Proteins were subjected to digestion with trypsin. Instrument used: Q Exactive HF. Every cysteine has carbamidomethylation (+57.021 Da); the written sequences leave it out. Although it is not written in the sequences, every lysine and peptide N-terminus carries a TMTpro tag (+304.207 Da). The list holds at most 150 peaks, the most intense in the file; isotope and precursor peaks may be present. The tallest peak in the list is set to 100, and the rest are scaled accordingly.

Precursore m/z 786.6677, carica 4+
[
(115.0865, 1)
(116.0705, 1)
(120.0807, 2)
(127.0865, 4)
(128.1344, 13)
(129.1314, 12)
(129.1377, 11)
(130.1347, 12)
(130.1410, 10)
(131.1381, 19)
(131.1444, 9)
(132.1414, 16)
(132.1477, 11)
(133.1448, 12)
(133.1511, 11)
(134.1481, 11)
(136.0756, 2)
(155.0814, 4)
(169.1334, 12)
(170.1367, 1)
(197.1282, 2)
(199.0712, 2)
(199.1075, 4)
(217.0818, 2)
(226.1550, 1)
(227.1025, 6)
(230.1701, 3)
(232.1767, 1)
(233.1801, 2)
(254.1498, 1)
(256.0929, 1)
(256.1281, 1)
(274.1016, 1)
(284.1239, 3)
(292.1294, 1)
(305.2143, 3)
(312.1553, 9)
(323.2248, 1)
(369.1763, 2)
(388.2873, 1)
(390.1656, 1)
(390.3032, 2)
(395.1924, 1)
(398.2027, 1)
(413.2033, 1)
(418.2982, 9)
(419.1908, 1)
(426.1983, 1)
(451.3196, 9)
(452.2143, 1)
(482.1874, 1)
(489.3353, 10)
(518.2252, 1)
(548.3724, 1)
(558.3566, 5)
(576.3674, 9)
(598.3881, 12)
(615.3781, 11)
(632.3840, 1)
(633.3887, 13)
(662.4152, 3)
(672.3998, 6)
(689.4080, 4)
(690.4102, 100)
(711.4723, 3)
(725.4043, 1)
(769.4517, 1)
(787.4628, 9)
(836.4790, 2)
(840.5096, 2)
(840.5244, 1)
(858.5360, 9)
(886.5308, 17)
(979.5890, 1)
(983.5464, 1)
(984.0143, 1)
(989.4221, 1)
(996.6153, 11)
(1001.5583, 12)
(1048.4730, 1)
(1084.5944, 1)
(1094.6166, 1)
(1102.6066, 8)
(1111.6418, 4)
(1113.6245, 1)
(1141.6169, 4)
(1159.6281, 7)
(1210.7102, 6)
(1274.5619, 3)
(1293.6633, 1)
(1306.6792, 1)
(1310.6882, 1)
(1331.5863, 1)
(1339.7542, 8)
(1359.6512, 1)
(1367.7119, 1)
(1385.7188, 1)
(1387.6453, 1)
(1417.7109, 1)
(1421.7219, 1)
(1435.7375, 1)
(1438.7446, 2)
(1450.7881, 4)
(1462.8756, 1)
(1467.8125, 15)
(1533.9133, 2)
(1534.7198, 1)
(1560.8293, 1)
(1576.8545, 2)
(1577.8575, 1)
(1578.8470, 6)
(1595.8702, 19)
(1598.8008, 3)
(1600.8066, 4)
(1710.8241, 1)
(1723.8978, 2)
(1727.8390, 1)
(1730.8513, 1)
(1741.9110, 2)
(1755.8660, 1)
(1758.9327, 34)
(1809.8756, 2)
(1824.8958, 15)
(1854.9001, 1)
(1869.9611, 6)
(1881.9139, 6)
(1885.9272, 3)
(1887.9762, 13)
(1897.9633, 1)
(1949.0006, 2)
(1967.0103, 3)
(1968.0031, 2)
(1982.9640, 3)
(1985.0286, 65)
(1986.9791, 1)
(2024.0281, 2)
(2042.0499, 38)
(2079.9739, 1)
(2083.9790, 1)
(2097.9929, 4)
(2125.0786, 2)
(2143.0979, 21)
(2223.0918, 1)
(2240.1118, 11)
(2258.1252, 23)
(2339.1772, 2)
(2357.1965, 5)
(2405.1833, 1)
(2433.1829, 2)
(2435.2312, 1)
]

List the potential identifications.
LASGGPVDTGPEYQQEVDRELFK, near certain

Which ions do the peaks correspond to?
y1 +K at 451.3196 | y2 +F at 598.3881 | y3 +L at 711.4723 | y4 +E at 840.5096 | y5 +R at 996.6153 | y6 +D at 1111.6418 | y7 +V at 1210.7102 | y8 +E at 1339.7542 | y9 +Q at 1467.8125 | y10 +Q at 1595.8702 | y11 +Y at 1758.9327 | y12 +E at 1887.9762 | y13 +P at 1985.0286 | y14 +G at 2042.0499 | y15 +T at 2143.0979 | y16 +D at 2258.1252 | y17 +V at 2357.1965 | b1 +L at 418.2982 | b2 +A at 489.3353 | b3 +S at 576.3674 | b4 +G at 633.3887 | b5 +G at 690.4102 | b7 +PV at 886.5308 | b8 +D at 1001.5583 | b9 +T at 1102.6066 | b10 +G at 1159.6281 | b12 +PE at 1385.7188 | b20 at 2433.1829 | y5-NH3 at 979.5890 | y6-NH3 at 1094.6166 | y9-NH3 at 1450.7881 | y9-H2O^2+ at 725.4043 | y10-NH3 at 1578.8470 | y11-NH3 at 1741.9110 | y12-H2O at 1869.9611 | y13-H2O at 1967.0103 | y13-H2O^2+ at 984.0143 | y14-H2O at 2024.0281 | y15-H2O at 2125.0786 | y16-H2O at 2240.1118 | y17-H2O at 2339.1772 | b3-H2O at 558.3566 | b4-H2O at 615.3781 | b5-H2O at 672.3998 | b6-H2O at 769.4517 | b8-H2O at 983.5464 | b9-H2O at 1084.5944 | b10-H2O at 1141.6169 | b12-H2O at 1367.7119 | a1 at 390.3032 | a3 at 548.3724 | a5 at 662.4152 | a7 at 858.5360 | a20 at 2405.1833 | internal GP-CO at 127.0865 | internal GP at 155.0814 | internal PV-CO at 169.1334 | internal PV at 197.1282 | internal DT-H2O at 199.0712 | internal PE-CO at 199.1075 | internal DT at 217.0818 | internal PE at 227.1025 | internal GPV at 254.1498 | internal DTG-H2O at 256.0929 | internal TGP at 256.1281 | internal DTG at 274.1016 | internal GPE at 284.1239 | internal YQ at 292.1294 | internal PVD at 312.1553 | internal GPVD at 369.1763 | internal PEY at 390.1656 | internal PVDT at 413.2033 | internal PEYQ at 518.2252 | imm F at 120.0807 | imm Y at 136.0756 | tag ion at 305.2143 | tag reporter at 128.1344 | tag reporter at 129.1314 | tag reporter at 129.1377 | tag reporter at 130.1347 | tag reporter at 130.1410 | tag reporter at 131.1381 | tag reporter at 131.1444 | tag reporter at 132.1414 | tag reporter at 132.1477 | tag reporter at 133.1448 | tag reporter at 133.1511 | tag reporter at 134.1481 | internal PV-CO iso1 at 170.1367 | y13-H2O iso1 at 1968.0031

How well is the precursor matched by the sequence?
theoretical_mz=786.6681; error=-0.5 ppm.

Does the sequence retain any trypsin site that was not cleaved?
Cleavage did not occur after R19; the total is 1.

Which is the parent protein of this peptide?
ATP synthase peripheral stalk subunit F6, mitochondrial (Atp5pf, P21571), residues 55 to 77.